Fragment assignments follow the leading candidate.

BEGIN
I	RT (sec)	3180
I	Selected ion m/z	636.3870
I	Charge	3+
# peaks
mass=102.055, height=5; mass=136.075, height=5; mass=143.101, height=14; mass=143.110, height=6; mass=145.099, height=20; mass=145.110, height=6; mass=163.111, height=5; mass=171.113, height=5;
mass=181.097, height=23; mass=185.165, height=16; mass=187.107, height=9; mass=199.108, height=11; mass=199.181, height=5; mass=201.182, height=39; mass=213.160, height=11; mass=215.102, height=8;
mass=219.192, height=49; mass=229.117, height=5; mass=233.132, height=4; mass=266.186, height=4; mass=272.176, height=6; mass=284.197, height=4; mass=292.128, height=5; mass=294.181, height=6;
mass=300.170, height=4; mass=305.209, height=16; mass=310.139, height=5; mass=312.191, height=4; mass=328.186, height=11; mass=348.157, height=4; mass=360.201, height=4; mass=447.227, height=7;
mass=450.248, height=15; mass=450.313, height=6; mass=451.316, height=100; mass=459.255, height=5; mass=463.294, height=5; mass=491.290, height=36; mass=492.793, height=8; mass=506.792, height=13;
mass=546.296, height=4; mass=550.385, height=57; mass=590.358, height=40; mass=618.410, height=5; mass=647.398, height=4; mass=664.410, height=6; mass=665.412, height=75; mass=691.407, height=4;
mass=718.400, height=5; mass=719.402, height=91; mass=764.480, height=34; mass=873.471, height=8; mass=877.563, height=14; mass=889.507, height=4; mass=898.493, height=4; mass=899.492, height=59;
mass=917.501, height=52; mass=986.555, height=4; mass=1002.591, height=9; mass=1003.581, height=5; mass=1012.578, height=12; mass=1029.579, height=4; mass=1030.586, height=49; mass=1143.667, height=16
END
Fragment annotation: y1+ +K(+304.21) 451.316, y2+ +V 550.385, y3+ +D 665.412, y4+ +V 764.480, y5+ +L 877.563, b1+ +(+304.21)-W 491.290, b2+ +V 590.358, b3+ +E 719.402, b5+ +PT 917.501, b6+ +I 1030.586, b7+ +L 1143.667, y3-H2O+ 647.398, b5-H2O+ 899.492, b6-H2O+ 1012.578, a1+ 463.294, a3+ 691.407, a5+ 889.507, a6+ 1002.591, int. PT-CO 171.113, int. PT-H2O 181.097, int. LV-CO 185.165, int. VD-CO 187.107, int. PT 199.108, int. LV 213.160, int. VD 215.102, int. VE 229.117, int. PTI-H2O 294.181, int. PTI 312.191, int. LVD 328.186, E immonium 102.055, intact tag 305.209
Suggested sequence: (+304.21)-WVEPTILVDVK(+304.21) [secure]
Molecular formula: C76[13C]14H147N19[15N]2O23 | Calculated monoisotopic mass: 1906.1389 Da | Precursor error: +0.1 ppm | Share of listed intensity explained: 73% | Bond coverage: 9 of 10 | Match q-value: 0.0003 | Protein: Putative fatty aldehyde dehydrogenase-like (C7M84_006537, A0A423TET4) | Protein positions: 236-246 | Stretches of unproven order: P4-T5

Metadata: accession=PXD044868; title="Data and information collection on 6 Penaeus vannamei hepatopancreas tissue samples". Species of origin: Penaeus vannamei. Experimental condition: material: hepatopancreas; treatment: white spot syndrome virus infection; time: 12 h post infection. Protease: trypsin. MS used: Q Exactive HF.